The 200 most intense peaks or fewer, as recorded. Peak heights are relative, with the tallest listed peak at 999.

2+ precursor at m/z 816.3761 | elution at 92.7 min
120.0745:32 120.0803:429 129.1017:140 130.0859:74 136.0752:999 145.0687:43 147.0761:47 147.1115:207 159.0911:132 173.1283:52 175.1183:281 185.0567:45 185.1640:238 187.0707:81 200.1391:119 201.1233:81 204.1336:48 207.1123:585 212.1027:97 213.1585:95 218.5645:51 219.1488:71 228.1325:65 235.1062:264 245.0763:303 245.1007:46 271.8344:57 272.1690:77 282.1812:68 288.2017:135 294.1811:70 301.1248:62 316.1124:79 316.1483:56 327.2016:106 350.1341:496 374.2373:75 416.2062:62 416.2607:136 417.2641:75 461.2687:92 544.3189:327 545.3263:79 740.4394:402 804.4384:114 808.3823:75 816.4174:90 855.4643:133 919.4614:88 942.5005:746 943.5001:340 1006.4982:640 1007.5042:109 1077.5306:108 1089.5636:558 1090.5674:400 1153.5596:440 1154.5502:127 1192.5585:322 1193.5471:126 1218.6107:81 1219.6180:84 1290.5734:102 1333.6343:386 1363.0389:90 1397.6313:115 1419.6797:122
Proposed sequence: YADEFSDM(+15.99)IQQLR
How sure: 99%
Calculated mass: 1630.7297 Da
Precursor mass error: +4.9 ppm
Intensity explained: 71%
Bonds covered: 10 of 12
Protein: BAK (MEDL_66489, A0A8S3VCB8)
Protein positions: 103-115
Precursor neutral mass: 1630.738 Da
Order not fixed by the main ion series: Y1-A2, M8-I9
Labelled peaks:
mz,ion
175.12,y1+
288.20,y2+
416.26,y3+
544.32,y4+
804.44,y6+
919.46,y7+
1006.50,y8+
1153.56,y9+
1397.63,y11+
235.11,b2+
350.13,b3+
740.44,y6-CH4SO+
855.46,y7-CH4SO+
942.50,y8-CH4SO+
1089.56,y9-CH4SO+
1218.61,y10-CH4SO+
1333.63,y11-CH4SO+
207.11,a2+
187.07,int. AD
245.08,int. DE
316.11,int. ADE
120.08,imm. F
136.08,imm. Y
417.26,y3+ M+1
545.33,y4+ M+1
943.50,y8-CH4SO+ M+1
1007.50,y8+ M+1
1090.57,y9-CH4SO+ M+1
1219.62,y10-CH4SO+ M+1

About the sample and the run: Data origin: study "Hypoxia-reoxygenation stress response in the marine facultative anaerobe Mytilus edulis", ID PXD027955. The origin of the sample is Mytilus edulis. The sample: material: digestive gland mitochondria; extract: phosphoprotein enrichment; treatment: normoxic control. Protease used: trypsin. The data come from Q Exactive.